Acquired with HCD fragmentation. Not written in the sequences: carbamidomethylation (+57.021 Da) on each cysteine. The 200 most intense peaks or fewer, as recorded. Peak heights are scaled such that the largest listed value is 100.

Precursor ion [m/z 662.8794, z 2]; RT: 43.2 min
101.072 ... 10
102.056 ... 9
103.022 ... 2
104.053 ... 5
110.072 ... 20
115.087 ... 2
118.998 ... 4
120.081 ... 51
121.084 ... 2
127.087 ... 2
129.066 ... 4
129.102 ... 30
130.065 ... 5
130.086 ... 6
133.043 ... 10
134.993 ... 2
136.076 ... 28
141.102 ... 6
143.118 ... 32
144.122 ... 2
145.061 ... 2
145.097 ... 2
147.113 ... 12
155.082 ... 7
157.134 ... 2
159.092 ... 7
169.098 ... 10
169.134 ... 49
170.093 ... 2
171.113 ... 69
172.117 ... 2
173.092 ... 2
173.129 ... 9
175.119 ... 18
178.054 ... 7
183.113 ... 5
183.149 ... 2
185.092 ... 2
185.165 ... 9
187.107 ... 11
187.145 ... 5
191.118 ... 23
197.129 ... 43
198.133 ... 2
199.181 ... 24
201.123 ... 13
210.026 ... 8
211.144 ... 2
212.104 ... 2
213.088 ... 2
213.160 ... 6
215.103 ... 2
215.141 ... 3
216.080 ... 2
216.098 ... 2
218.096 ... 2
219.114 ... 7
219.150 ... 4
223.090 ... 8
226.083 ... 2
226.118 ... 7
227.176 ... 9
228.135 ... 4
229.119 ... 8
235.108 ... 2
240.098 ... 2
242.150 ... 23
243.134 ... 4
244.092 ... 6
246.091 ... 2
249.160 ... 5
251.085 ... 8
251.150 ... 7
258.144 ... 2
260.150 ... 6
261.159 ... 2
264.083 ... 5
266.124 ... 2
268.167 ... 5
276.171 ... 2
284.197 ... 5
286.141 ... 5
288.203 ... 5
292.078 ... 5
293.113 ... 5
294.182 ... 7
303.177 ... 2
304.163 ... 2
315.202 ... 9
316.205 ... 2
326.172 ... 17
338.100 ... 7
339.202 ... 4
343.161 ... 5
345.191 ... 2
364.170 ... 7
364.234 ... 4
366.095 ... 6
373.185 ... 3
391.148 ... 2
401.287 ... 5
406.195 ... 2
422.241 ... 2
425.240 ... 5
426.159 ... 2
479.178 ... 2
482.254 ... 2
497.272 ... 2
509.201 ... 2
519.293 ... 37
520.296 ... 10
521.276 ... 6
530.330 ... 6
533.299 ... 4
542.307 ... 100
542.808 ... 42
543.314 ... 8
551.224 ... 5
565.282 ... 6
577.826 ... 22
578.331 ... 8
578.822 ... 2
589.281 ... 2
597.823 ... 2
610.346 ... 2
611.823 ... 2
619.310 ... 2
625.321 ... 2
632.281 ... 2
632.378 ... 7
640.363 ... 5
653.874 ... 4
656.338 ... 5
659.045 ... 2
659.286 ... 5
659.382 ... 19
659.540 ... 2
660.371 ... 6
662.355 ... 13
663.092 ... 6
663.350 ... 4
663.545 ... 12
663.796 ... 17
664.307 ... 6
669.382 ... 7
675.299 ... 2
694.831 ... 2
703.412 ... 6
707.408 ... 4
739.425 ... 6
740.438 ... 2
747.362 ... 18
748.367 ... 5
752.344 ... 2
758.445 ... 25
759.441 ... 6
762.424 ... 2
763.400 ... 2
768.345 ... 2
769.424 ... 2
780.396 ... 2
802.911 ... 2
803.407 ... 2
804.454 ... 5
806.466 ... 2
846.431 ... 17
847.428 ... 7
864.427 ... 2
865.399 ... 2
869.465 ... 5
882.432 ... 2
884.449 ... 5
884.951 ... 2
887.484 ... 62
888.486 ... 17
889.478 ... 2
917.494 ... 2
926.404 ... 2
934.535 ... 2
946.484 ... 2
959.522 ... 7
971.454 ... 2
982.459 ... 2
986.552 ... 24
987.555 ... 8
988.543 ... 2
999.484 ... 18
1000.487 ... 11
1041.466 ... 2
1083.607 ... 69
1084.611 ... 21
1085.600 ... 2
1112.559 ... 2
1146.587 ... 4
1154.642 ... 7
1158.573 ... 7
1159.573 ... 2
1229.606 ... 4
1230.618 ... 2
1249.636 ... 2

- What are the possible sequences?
  GLAPVEVEELLR
Confidence in the match: very strong, 99%

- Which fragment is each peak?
  102.056,imm. E
143.118,a2
144.122,a2 iso1
171.113,b2
172.117,b2 iso1
175.119,y1
242.150,b3
268.167,int APV
288.203,y2
326.172,int PVE
339.202,b4
401.287,y3
425.240,int PVEV
530.330,y4
533.299,y9-H2O^2
542.307,y9^2
542.808,y9^2 iso1
543.314,y9^2 iso2
577.826,y10^2
578.331,y10^2 iso1
653.874,prec-H2O^2
758.445,y6
887.484,y7
888.486,y7 iso1
986.552,y8
987.555,y8 iso1
1083.607,y9
1084.611,y9 iso1
1154.642,y10

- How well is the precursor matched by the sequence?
  The m/z calculates to 662.8772, so the error is +3.3 ppm.

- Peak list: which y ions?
  y1, y2, y3, y4, y6, y7, y8, y9 and y10.

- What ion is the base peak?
  For m/z 542.307, the assignment is y9^2: the last 9 residues (PVEVEELLR), charge 2+.

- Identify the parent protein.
  Palmdelphin (PALMD, Q9NP74), residues 233 to 244.